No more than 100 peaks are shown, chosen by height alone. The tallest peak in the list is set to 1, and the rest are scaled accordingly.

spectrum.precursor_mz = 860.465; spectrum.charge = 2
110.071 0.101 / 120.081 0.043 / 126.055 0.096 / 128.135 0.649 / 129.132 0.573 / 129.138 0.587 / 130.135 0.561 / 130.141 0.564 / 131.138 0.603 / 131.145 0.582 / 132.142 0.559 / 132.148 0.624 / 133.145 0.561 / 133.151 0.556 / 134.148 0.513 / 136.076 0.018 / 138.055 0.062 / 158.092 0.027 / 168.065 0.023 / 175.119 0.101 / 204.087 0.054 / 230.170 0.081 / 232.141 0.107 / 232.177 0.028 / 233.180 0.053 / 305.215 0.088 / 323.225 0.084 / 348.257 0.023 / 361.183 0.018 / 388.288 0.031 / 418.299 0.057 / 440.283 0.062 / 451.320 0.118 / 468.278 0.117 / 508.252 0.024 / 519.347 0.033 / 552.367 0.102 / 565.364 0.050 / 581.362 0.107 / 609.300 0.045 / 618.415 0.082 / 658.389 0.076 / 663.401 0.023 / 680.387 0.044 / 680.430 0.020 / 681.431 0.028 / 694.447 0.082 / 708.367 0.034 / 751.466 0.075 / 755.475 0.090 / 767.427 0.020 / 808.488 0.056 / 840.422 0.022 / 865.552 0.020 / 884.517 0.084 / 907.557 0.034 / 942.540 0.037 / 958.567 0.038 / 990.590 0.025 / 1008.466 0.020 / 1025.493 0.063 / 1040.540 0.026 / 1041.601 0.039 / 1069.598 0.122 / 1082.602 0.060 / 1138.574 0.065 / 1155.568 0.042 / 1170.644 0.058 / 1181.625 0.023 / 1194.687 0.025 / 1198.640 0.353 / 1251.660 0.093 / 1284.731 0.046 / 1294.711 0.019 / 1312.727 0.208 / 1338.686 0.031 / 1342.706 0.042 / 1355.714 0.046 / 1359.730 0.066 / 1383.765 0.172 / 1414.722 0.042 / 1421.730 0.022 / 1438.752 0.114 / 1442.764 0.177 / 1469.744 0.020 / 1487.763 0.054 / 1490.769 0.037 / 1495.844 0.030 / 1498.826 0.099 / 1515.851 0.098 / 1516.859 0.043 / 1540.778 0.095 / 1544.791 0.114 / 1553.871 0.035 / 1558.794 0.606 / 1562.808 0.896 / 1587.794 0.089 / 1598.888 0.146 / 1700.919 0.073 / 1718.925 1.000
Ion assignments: 451.320 = y1 +K[TMTpro], 840.422 = y4 +C[Carbamidomethyl]N[Deamidated]N, 418.299 = b1 +[TMTpro]-L, 565.364 = b2 +F, 767.427 = b4 +DS, 1040.540 = b6 +IC[Carbamidomethyl], 1155.568 = b7 +N[Deamidated], 120.081 = F immonium, 305.215 = intact tag, 128.135 = reporter ion, 129.132 = reporter ion, 129.138 = reporter ion, 130.135 = reporter ion, 130.141 = reporter ion, 131.138 = reporter ion, 131.145 = reporter ion, 132.142 = reporter ion, 132.148 = reporter ion, 133.145 = reporter ion, 133.151 = reporter ion, 134.148 = reporter ion
Interpretation: [TMTpro]-LFDSIC[Carbamidomethyl]N[Deamidated]NK[TMTpro] (prob. 0.75); [TMTpro]-LFDSIC[Carbamidomethyl]NN[Deamidated]K[TMTpro] (prob. 0.15)
Neutral mass: 1718.915 Da

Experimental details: Sampled organism(s): Rattus norvegicus. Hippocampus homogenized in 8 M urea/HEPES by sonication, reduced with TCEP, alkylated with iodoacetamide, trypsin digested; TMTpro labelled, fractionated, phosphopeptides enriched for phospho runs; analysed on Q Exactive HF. Sample details: material: hippocampus; time: aged (70 weeks old at start); tmt mix: ethanol gavage and water gavage rats; fraction: 8. Digestion enzyme: trypsin. The experiment used Q Exactive HF as its mass spectrometer.